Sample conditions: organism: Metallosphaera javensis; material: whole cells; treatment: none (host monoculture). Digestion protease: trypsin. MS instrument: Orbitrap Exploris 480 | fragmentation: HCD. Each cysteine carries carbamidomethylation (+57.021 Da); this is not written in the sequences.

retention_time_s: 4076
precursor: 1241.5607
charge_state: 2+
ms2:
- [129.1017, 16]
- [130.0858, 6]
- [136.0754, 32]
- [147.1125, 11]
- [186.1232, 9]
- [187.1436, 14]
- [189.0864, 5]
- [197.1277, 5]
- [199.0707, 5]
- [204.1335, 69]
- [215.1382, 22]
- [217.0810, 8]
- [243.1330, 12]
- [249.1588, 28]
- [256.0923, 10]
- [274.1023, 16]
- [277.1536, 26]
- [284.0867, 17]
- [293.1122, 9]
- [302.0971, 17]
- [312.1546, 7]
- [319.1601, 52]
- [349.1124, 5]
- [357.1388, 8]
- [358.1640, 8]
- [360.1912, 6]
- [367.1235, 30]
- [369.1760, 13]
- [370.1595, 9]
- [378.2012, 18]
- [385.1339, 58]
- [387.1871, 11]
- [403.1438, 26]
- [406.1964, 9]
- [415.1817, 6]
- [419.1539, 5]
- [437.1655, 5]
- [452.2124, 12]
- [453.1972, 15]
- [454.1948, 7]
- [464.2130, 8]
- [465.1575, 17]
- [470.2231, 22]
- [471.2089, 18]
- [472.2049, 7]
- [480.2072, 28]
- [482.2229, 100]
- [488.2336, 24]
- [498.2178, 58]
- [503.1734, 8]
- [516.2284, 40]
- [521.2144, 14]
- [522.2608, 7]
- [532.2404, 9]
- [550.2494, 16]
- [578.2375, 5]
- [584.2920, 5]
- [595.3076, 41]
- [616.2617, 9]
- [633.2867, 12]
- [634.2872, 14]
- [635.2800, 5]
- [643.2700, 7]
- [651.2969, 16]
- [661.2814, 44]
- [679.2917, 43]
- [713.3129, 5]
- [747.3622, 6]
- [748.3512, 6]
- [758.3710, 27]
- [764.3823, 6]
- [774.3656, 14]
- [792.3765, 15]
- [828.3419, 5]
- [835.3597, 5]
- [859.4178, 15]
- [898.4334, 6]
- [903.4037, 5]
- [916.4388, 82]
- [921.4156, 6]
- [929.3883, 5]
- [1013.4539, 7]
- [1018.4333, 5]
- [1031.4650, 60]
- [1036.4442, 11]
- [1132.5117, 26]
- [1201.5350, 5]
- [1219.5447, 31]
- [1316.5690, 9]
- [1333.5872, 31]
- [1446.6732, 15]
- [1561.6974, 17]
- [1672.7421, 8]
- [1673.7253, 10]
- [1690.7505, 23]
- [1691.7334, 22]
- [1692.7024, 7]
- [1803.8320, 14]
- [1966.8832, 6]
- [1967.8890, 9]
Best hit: EGDTLYIEDLNSTN[+0.9840]GTYIYDGK, 99%
PTMs: deamidation on N14
Share of listed intensity explained: 77%
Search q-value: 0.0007
Precursor neutral mass: 2481.107 Da
Order not shown by the fragments: E1-D3
Ion assignments:
y1-H2O	129.1017
y1-NH3	130.0858
imm. Y	136.0754
y1	147.1125
y2-H2O	186.1232
int TL-CO	187.1436
int ST	189.0864
int TL-H2O	197.1277
int DT-H2O	199.0707
y2	204.1335
int TL	215.1382
int DT	217.0810
int IE	243.1330
int LY-CO	249.1588
a3	274.1023
int LY	277.1536
b3-H2O	284.0867
b3	302.0971
y3	319.1601
int TLY-H2O	360.1912
int TLY	378.2012
b4-H2O	385.1339
int GDTL	387.1871
b4	403.1438
int YIE	406.1964
int N[+0.9840]GTY	437.1655
y4-H2O	464.2130
int EDLN	472.2049
y4	482.2229
a5	488.2336
b5-H2O	498.2178
b5	516.2284
y5	595.3076
a6	651.2969
b6-H2O	661.2814
b6	679.2917
y6	758.3710
a7	764.3823
b7-H2O	774.3656
b7	792.3765
y7	859.4178
y8-H2O	898.4334
b8-H2O	903.4037
y8	916.4388
b8	921.4156
y9-H2O	1013.4539
b9-H2O	1018.4333
y9	1031.4650
b9	1036.4442
y10	1132.5117
y11-H2O	1201.5350
y11	1219.5447
y12-NH3	1316.5690
y12	1333.5872
y13	1446.6732
y14	1561.6974
y15-H2O	1672.7421
y15-NH3	1673.7253
y15	1690.7505
y16	1803.8320
y17	1966.8832
y17 isotope	1967.8890